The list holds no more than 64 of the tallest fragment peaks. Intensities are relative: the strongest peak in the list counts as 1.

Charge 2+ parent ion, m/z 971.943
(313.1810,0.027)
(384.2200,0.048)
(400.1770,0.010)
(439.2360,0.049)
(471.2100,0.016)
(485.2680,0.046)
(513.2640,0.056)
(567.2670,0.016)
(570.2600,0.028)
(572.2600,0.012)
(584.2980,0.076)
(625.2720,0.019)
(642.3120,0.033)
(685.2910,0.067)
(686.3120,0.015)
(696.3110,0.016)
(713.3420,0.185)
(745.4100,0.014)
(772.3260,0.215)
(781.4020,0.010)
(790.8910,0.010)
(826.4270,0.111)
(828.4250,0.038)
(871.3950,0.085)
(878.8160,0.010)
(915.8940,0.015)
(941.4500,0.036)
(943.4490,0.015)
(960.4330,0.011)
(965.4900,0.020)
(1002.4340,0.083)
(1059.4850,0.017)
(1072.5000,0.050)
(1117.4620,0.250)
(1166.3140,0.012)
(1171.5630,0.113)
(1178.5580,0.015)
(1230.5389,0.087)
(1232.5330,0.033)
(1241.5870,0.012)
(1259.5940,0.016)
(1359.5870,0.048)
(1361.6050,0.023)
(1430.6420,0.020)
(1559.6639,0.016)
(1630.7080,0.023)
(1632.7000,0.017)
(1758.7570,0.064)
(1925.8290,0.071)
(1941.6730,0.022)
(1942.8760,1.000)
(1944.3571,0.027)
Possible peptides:
- IAQAEAEIDMVSDMYTR (prob. 0.99)
Molecular formula: C81H131N21O30S2; Theoretical neutral mass: 1941.8812 Da; Intensity explained: 85%; Protein: Mitochondrial import inner membrane translocase subunit (PDIGIT_LOCUS1561, A0A9W4U523); Species: Periconia digitata; Measured neutral mass: 1941.871 Da; Residues the ladder does not order: I1-A2, Y15-R17
Annotation:
p 1942.8760
y9 1117.4620
y6 772.3260
b7 713.3420
b11 1171.5630
b8 826.4270
y10 1230.5389
y7 871.3950
y8 1002.4340
b6 584.2980
y5 685.2910
y15 1758.7570
b5 513.2640
b10 1072.5000
y3 439.2360
y11 1359.5870
b4 384.2200
a5 485.2680
b9 941.4500
y4 570.2600
b3 313.1810
y14 1630.7080
y12 1430.6420
y13 1559.6639
b7-NH3 696.3110
b6-NH3 567.2670

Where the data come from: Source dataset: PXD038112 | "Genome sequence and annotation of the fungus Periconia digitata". The sample was obtained from Periconia digitata. The digestion used trypsin. Acquired on timsTOF Pro.